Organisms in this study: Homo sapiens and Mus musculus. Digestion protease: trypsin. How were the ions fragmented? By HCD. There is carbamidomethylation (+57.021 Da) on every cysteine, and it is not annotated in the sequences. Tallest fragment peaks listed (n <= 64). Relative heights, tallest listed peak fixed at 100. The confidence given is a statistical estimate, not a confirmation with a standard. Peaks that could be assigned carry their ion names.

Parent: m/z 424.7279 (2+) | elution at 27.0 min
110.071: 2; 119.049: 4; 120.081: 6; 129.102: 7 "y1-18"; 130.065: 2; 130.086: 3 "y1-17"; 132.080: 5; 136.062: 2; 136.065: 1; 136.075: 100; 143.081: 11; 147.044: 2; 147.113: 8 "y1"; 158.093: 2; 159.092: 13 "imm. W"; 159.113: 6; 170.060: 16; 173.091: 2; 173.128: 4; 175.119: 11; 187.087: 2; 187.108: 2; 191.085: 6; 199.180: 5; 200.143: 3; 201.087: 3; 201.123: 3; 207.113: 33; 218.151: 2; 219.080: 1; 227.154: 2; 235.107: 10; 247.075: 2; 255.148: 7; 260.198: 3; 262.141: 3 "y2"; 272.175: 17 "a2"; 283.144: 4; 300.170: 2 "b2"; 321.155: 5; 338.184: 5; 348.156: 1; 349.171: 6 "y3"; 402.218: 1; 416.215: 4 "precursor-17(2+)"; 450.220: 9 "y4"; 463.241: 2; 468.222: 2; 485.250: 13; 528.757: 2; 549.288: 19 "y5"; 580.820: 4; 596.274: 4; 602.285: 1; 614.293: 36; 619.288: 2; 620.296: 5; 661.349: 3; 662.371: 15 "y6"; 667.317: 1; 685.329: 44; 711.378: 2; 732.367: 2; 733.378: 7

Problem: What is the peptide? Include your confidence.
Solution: {"WIVTSDK": "high, 99%"}

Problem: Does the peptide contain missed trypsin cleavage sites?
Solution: Count: 0.